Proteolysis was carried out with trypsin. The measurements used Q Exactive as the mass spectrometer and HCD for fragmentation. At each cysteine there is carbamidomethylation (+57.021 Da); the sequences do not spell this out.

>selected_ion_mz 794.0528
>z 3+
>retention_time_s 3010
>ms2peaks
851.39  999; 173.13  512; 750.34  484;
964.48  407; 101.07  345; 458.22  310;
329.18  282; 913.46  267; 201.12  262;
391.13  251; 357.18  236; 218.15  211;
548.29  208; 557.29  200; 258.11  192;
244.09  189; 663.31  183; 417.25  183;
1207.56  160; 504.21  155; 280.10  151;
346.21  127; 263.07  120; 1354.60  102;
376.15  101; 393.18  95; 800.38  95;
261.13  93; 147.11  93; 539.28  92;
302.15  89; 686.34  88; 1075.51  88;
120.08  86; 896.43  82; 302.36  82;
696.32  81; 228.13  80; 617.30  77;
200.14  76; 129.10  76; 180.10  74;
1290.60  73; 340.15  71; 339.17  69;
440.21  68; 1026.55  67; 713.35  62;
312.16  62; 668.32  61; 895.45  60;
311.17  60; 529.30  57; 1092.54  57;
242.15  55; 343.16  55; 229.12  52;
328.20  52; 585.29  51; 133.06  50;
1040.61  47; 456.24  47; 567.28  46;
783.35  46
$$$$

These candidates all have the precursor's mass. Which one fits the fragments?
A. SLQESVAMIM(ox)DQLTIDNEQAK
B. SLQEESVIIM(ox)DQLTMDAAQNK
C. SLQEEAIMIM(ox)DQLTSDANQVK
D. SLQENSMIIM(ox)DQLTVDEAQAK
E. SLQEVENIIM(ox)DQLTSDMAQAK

It is E, SLQEVENIIM(ox)DQLTSDMAQAK.

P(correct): 0.99
Peaks accounted for:
101.07: Q immonium
129.10: y1-H2O+
147.11: y1+
173.13: a2+
200.14: y2-H2O+
201.12: b2+
218.15: y2+
228.13: internal NI
229.12: internal EV
242.15: internal LQ
244.09: internal EN
258.11: internal QE
261.13: internal IM(ox)
263.07: internal M(ox)D
311.17: b3-H2O+
312.16: b3-NH3+
328.20: y3-H2O+
329.18: b3+
339.17: internal QEV-H2O
343.16: internal VEN
346.21: y3+
357.18: internal QEV
376.15: internal IM(ox)D
391.13: internal M(ox)DQ
417.25: y4+
440.21: b4-H2O+
456.24: internal VENI
458.22: b4+
504.21: internal IM(ox)DQ
529.30: a5+
539.28: b5-H2O+
548.29: y5+
557.29: b5+
663.31: y6+
668.32: b6-H2O+
686.34: b6+
750.34: y7+
783.35: b7-NH3+
800.38: b7+
851.39: y8+
895.45: b8-H2O+
896.43: b8-NH3+
913.46: b8+
964.48: y9+
1026.55: b9+
1075.51: y10-NH3+
1092.54: y10+
1207.56: y11+
1290.60: y12-CH4SO+
1354.60: y12+